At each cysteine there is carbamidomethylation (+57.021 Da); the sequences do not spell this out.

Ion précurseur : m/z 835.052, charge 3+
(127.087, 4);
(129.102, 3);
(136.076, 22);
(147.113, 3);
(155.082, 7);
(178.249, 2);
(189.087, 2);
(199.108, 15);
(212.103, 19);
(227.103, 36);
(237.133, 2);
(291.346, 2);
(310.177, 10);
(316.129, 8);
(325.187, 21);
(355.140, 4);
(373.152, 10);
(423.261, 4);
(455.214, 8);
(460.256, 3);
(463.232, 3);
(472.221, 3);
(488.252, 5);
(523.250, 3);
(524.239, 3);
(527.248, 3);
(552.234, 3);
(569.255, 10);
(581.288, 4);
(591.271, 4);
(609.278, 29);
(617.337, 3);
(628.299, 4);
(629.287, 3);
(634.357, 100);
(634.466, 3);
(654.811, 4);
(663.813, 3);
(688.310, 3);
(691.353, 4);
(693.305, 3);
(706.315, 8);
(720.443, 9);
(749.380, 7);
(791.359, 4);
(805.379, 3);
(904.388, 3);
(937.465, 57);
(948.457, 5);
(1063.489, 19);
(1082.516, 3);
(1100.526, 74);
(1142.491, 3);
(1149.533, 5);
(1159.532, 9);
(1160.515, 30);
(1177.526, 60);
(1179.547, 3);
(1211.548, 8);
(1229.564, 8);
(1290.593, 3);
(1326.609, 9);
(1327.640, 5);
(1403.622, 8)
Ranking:
1. GPW(diox)VHPEIDNPEYTSDPNLYK: probable, 90%
Elemental formula: C113H159N27O38 | Theoretical neutral mass: 2502.1339 Da | Explained intensity: 84% | Residues the ladder does not order: G1-P2, P6-I8, T14-S15, P17-N18
Labelled peaks:
(127.087, 4) = a2;
(129.102, 3) = y1-18;
(136.076, 22) = imm(Y);
(147.113, 3) = y1;
(155.082, 7) = b2;
(178.249, 2) = ?;
(189.087, 2) = TS internal;
(199.108, 15) = PE-28 internal;
(212.103, 19) = NP internal;
(227.103, 36) = PE internal;
(237.133, 2) = VH internal;
(291.346, 2) = ?;
(310.177, 10) = y2;
(316.129, 8) = PW(diox) internal;
(325.187, 21) = PNL internal;
(355.140, 4) = b3-18;
(373.152, 10) = b3;
(423.261, 4) = y3;
(455.214, 8) = PEID internal;
(460.256, 3) = ?;
(463.232, 3) = VHPE internal;
(472.221, 3) = b4;
(488.252, 5) = PNLY internal;
(523.250, 3) = ?;
(524.239, 3) = ?;
(527.248, 3) = ?;
(552.234, 3) = ?;
(569.255, 10) = PEIDN internal;
(581.288, 4) = a5;
(591.271, 4) = b5-18;
(609.278, 29) = b5;
(617.337, 3) = y5-17;
(628.299, 4) = ?;
(629.287, 3) = b11-17^2;
(634.357, 100) = y5;
(634.466, 3) = ?;
(654.811, 4) = y11-18^2;
(663.813, 3) = y11^2;
(688.310, 3) = ?;
(691.353, 4) = ?;
(693.305, 3) = b12-18^2;
(706.315, 8) = ?;
(720.443, 9) = ?;
(749.380, 7) = y6;
(791.359, 4) = ?;
(805.379, 3) = ?;
(904.388, 3) = ?;
(937.465, 57) = y8;
(948.457, 5) = b8;
(1063.489, 19) = b9;
(1082.516, 3) = y9-18;
(1100.526, 74) = y9;
(1142.491, 3) = ?;
(1149.533, 5) = a10;
(1159.532, 9) = ?;
(1160.515, 30) = ?;
(1177.526, 60) = b10;
(1179.547, 3) = ?;
(1211.548, 8) = y10-18;
(1229.564, 8) = y10;
(1290.593, 3) = ?;
(1326.609, 9) = y11;
(1327.640, 5) = ?;
(1403.622, 8) = b12

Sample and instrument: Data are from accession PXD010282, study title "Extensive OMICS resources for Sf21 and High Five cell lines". Species listed for the study: Spodoptera frugiperda and Trichoplusia ni. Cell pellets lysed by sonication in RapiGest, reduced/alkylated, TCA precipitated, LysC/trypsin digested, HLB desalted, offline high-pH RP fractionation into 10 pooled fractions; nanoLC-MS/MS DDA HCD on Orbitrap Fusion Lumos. Experimental condition: strain: High Five; material: cells; extract: tryptic peptides, high pH reversed-phase prefractionated; method: MaxQuant Andromeda peak list, HCD FTMS. Proteolysis: trypsin. Charge deconvolution was applied to those fragments whose charge was readable.